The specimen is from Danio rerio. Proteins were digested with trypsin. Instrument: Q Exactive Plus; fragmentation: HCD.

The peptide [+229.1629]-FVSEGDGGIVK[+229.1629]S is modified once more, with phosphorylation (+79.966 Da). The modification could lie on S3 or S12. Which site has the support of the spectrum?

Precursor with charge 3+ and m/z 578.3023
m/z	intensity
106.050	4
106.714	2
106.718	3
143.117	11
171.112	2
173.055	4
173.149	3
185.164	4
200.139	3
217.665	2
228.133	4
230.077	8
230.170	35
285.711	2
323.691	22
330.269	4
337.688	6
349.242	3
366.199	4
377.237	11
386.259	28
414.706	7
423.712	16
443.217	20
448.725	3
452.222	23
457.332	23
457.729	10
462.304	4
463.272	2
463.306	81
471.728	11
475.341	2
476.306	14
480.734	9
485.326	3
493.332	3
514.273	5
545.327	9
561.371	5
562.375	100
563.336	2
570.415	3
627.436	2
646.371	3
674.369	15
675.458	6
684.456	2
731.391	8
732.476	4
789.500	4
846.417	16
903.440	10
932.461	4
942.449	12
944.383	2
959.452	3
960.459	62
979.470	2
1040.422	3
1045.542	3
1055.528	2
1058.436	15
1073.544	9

The modification is placed on S3, which gives [+229.1629]-FVS[+79.9663]EGDGGIVK[+229.1629]S. The observation of y2 at 463.306, y3 at 562.375 and b8 at 1058.436 is consistent with S3 and inconsistent with S12.

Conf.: almost certain, 99%
What each peak is: 106.050 y1, 143.117 int(GI-CO), 171.112 int(GI), 173.055 int(GD), 228.133 int(GGI), 230.077 int(GDG), 230.170 cleaved tag, 349.242 a1, 377.237 b1, 457.332 int(VK[+229.1629]), 463.306 y2, 476.306 b2, 545.327 b3-H3PO4, 562.375 y3, 570.415 int(IVK[+229.1629]), 627.436 int(GIVK[+229.1629]), 674.369 b4-H3PO4, 675.458 y4, 731.391 b5-H3PO4, 732.476 y5, 789.500 y6, 846.417 b6-H3PO4, 903.440 b7-H3PO4, 960.459 b8-H3PO4, 1040.422 b8-H2O, 1058.436 b8, 1073.544 b9-H3PO4